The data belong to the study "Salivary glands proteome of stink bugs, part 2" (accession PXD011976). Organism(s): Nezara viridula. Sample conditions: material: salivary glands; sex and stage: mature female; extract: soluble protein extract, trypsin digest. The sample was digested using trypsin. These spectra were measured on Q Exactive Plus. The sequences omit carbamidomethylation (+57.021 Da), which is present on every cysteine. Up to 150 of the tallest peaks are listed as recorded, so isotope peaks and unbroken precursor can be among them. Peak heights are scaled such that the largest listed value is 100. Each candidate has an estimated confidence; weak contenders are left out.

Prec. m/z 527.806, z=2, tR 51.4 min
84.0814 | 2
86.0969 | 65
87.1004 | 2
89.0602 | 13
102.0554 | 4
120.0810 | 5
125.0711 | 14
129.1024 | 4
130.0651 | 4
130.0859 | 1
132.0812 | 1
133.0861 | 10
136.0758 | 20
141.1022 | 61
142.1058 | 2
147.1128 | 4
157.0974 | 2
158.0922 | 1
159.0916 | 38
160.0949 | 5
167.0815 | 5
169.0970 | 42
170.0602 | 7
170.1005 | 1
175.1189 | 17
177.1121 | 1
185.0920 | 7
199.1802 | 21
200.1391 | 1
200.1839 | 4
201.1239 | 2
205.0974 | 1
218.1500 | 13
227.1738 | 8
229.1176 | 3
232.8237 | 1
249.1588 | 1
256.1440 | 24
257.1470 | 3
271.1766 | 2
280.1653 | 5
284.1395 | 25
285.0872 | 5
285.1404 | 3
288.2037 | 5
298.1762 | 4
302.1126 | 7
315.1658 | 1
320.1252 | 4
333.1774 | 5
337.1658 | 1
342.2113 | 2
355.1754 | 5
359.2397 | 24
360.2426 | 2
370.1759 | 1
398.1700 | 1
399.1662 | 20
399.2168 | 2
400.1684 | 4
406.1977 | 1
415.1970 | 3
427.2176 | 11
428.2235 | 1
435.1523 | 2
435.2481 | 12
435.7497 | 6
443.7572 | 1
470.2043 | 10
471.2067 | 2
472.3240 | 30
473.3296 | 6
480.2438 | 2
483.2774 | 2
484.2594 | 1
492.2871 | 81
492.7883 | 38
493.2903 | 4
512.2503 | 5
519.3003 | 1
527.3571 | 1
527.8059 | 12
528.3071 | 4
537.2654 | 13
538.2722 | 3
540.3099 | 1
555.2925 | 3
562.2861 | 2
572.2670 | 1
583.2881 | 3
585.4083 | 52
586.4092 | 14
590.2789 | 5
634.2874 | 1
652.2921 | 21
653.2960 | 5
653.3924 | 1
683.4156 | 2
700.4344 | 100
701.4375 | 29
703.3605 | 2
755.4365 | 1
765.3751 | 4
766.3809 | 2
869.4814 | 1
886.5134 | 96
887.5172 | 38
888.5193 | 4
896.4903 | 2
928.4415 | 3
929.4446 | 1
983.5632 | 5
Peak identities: 175.12 -> y1 +R; 288.20 -> y2 +L; 359.24 -> y3 +A; 472.32 -> y4 +L; 585.41 -> y5 +L; 700.43 -> y6 +D; 886.51 -> y7 +W; 443.76 -> y7²⁺; 983.56 -> y8 +P; 492.29 -> y8²⁺; 169.10 -> b2 +AP; 355.18 -> b3 +W; 470.20 -> b4 +D; 583.29 -> b5 +L; 158.09 -> y1-NH3; 271.18 -> y2-NH3; 342.21 -> y3-NH3; 869.48 -> y7-NH3; 435.25 -> y7-NH3²⁺; 483.28 -> y8-H2O²⁺; 337.17 -> b3-H2O; 141.10 -> a2; 555.29 -> a5; 527.81 -> precursor²⁺; 199.18 -> int LL-CO; 201.12 -> int DL-CO; 227.17 -> int LL; 229.12 -> int DL; 256.14 -> int PW-CO; 284.14 -> int PW; 302.11 -> int WD; 399.17 -> int PWD; 415.20 -> int WDL; 512.25 -> int PWDL; 86.10 -> imm(L/I); 159.09 -> imm(W); 87.10 -> imm(L/I) 13C; 142.11 -> a2 13C; 160.09 -> imm(W) 13C; 170.10 -> b2 13C; 200.18 -> int LL-CO 13C; 257.15 -> int PW-CO 13C; 285.14 -> int PW 13C; 360.24 -> y3 13C; 400.17 -> int PWD 13C; 435.75 -> y7-NH3²⁺ 13C; 471.21 -> b4 13C; 473.33 -> y4 13C; 492.79 -> y8²⁺ 13C; 493.29 -> y8²⁺ 13C2; 528.31 -> precursor²⁺ 13C; 586.41 -> y5 13C; 701.44 -> y6 13C; 887.52 -> y7 13C; 888.52 -> y7 13C2
Candidate sequences: {"APWDLLALR": "near certain"}
Mods: none | Chemical formula: C50H79N13O12 | Calculated monoisotopic mass: 1053.5971 Da | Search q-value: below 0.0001 | Protein match: Tyrosine--tRNA ligase (NEZAVI_LOCUS1109, A0A9P0GVV7) | Measured neutral mass: 1053.597 Da | Order not shown by the fragments: none